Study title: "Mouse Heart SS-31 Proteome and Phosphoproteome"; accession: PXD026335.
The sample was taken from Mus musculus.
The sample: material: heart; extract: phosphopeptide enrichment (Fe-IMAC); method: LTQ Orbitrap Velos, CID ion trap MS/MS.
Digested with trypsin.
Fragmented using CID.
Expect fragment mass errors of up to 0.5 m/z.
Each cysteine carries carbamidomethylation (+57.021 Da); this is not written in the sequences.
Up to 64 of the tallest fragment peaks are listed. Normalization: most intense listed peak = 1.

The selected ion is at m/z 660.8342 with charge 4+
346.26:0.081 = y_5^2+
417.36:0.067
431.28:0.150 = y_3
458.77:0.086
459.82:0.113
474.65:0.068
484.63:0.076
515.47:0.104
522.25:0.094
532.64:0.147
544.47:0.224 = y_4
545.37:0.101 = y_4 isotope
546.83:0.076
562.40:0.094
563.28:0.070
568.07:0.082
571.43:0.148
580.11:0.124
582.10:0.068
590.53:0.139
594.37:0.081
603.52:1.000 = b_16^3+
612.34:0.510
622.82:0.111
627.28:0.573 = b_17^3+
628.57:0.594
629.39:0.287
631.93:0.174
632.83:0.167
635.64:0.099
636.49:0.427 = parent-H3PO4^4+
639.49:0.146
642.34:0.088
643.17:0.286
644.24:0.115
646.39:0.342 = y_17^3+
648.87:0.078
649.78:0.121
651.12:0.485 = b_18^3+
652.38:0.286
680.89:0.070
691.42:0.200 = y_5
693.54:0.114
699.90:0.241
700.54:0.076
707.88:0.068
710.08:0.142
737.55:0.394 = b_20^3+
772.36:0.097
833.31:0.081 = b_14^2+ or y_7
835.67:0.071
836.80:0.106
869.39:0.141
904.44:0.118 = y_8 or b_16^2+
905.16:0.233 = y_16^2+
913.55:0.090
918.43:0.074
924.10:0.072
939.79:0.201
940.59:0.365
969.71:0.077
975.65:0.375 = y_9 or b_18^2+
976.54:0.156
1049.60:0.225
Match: RSPVS[+79.9663]PQLQQQHQAAAAAFLQQR
Posterior probability: 0.45
Alternative assignments: RS[+79.9663]PVSPQLQQQHQAAAAAFLQQR (0.25); TLSDENRPSRTHSSSPQLNGSNVR via the M+1 peak (0.05)
Observed mass: 2639.308 Da